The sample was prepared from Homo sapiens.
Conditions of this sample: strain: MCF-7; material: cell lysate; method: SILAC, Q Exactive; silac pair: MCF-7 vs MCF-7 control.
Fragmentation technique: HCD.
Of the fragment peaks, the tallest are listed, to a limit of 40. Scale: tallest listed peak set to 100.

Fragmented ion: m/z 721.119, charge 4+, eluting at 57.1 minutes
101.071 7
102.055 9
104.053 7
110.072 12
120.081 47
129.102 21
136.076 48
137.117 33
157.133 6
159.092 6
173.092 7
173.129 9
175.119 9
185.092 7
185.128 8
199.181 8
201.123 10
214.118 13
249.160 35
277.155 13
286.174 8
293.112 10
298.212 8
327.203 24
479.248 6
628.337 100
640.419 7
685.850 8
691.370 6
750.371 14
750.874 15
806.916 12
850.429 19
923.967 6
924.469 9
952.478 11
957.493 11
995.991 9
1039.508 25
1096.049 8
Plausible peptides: {"LYETALLSSGFSLEDPQTHANRIYR": 0.99}
Mods: none
Molecular formula: C128H197N35O41
Calculated mass: 2880.4406 Da
Source protein: Heat shock protein HSP 90-alpha (HSP90AA1, P07900)
Organism: Homo sapiens
Observed mass: 2880.447 Da
Order taken from the database: L1-Y2, E3-L6, P16-Y24
Peak assignments:
101.071 7 imm. Q
102.055 9 imm. E
104.053 7 unknown
110.072 12 imm. H
120.081 47 imm. F
129.102 21 unknown
136.076 48 imm. Y
137.117 33 unknown
157.133 6 int(AL-CO)
159.092 6 unknown
173.092 7 int(TA)
173.129 9 int(LS-CO)
175.119 9 y1
185.092 7 unknown
185.128 8 int(AL)
199.181 8 unknown
201.123 10 int(LS)
214.118 13 unknown
249.160 35 a2
277.155 13 b2
286.174 8 int(TAL)
293.112 10 int(YE)
298.212 8 int(ALL)
327.203 24 unknown
479.248 6 int(HANR)
628.337 100 y10^2
640.419 7 unknown
685.850 8 y11^2
691.370 6 b6
750.371 14 y12^2
750.874 15 y12^2 M+1
806.916 12 y13^2
850.429 19 y14^2
923.967 6 y15^2
924.469 9 y15^2 M+1
952.478 11 y16^2
957.493 11 unknown
995.991 9 y17^2
1039.508 25 y18^2
1096.049 8 y19^2